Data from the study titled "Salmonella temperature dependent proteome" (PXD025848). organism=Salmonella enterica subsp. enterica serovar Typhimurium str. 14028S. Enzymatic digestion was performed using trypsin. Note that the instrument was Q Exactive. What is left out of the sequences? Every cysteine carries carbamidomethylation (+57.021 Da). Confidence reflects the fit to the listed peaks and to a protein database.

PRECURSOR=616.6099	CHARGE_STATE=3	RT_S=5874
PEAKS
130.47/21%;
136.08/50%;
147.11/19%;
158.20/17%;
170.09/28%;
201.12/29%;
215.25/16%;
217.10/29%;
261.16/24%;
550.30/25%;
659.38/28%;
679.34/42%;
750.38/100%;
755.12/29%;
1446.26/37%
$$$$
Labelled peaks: 147.11 is y1, 261.16 is y2, 550.30 is y5, 679.34 is y6, 750.38 is y7, 201.12 is int. SI, 136.08 is Imm-Y
Assignment: NMSADTDYSIAEAAFNK
Conf.: 90%
Elemental formula: C78H118N20O30S
Calculated monoisotopic mass: 1846.8043 Da
Precursor mass error: +1.9 ppm
Backbone bonds with an ion: 5 of 16
Neutral mass: 1846.808 Da
Residues whose order the peaks leave open: N1-I10, A13-F15